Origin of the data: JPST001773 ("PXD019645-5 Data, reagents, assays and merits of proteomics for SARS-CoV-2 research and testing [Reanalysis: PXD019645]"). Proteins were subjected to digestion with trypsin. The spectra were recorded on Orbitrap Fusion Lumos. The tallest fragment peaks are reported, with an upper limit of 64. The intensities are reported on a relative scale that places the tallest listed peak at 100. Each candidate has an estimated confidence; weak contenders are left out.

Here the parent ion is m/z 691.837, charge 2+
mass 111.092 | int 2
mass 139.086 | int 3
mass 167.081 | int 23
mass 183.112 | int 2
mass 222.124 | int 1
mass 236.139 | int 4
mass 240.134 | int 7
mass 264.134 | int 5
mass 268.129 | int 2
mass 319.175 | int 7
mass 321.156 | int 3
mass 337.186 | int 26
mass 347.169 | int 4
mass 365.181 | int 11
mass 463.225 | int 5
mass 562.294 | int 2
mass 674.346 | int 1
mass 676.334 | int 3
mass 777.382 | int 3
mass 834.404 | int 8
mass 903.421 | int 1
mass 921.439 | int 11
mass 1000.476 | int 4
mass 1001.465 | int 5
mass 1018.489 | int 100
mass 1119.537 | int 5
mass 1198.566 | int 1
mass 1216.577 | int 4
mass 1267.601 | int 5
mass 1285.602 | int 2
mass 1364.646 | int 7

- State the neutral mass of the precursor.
  The neutral mass is 1381.659 Da, from (m/z − 1.00728) × 2.

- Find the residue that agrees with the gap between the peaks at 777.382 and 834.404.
  That is a gap of 57.022, so it matches glycine (G) (residue mass 57.021).

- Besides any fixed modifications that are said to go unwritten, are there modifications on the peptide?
  Reportable modification: yes; acetylation on the N-terminus.

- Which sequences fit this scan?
  [Acetyl]-PGPAPSGTNVGSSGR (0.99)

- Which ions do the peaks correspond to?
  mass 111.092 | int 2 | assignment unknown
mass 139.086 | int 3 | assignment unknown
mass 167.081 | int 23 | assignment unknown
mass 183.112 | int 2 | assignment unknown
mass 222.124 | int 1 | assignment unknown
mass 236.139 | int 4 | assignment unknown
mass 240.134 | int 7 | assignment unknown
mass 264.134 | int 5 | assignment unknown
mass 268.129 | int 2 | assignment unknown
mass 319.175 | int 7 | assignment y3
mass 321.156 | int 3 | assignment unknown
mass 337.186 | int 26 | assignment a4
mass 347.169 | int 4 | assignment b4-H2O
mass 365.181 | int 11 | assignment b4
mass 463.225 | int 5 | assignment y5
mass 562.294 | int 2 | assignment y6
mass 674.346 | int 1 | assignment unknown
mass 676.334 | int 3 | assignment y7
mass 777.382 | int 3 | assignment y8
mass 834.404 | int 8 | assignment y9
mass 903.421 | int 1 | assignment b10-NH3
mass 921.439 | int 11 | assignment y10
mass 1000.476 | int 4 | assignment y11-H2O
mass 1001.465 | int 5 | assignment y11-NH3
mass 1018.489 | int 100 | assignment y11
mass 1119.537 | int 5 | assignment unknown
mass 1198.566 | int 1 | assignment unknown
mass 1216.577 | int 4 | assignment unknown
mass 1267.601 | int 5 | assignment unknown
mass 1285.602 | int 2 | assignment unknown
mass 1364.646 | int 7 | assignment unknown

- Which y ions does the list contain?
  y3, y5, y6, y7, y8, y9, y10 and y11.

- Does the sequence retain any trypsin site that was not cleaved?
  Missed sites: 0.